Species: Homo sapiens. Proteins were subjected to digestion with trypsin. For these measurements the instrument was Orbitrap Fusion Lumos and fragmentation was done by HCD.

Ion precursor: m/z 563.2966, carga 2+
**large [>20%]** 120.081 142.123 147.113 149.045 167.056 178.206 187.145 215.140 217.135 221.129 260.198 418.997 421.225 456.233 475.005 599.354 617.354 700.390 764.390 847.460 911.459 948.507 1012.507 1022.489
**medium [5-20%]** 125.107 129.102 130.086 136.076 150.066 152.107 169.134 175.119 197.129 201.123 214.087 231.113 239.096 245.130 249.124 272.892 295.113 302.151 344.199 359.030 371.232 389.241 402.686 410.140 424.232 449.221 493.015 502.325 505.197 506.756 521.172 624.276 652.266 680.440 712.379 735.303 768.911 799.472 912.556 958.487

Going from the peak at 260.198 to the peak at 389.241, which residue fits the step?
Between the peaks lies a gap of 129.043, matching glutamate (E), for which the residue mass is 129.043.

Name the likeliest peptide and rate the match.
{"LTFM[Oxidation]DLELK": "confident, 99%"}

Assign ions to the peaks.
y1 = 147.113 | y2 = 260.198 | y3 = 389.241 | y4 = 502.325 | y5 = 617.354 | y6 = 764.390 | y7 = 911.459 | y7²⁺ = 456.233 | y8 = 1012.507 | y8²⁺ = 506.756 | b2 = 215.140 | b5 = 624.276 | y1-H2O = 129.102 | y1-NH3 = 130.086 | y3-H2O = 371.232 | y6-CH4SO = 700.390 | y7-CH4SO = 847.460 | y7-CH4SO²⁺ = 424.232 | y8-CH4SO = 948.507 | b2-H2O = 197.129 | b3-H2O = 344.199 | a2 = 187.145 | int. TF-CO = 221.129 | int. TF-H2O = 231.113 | int. TF = 249.124 | int. FM[Oxidation] = 295.113 | int. FM[Oxidation]D = 410.140 | int. M[Oxidation]DLE = 505.197 | imm. F = 120.081

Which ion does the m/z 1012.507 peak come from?
mz=1012.507; ion=y8; description=the last 8 residues (TFMDLELK), charge 1+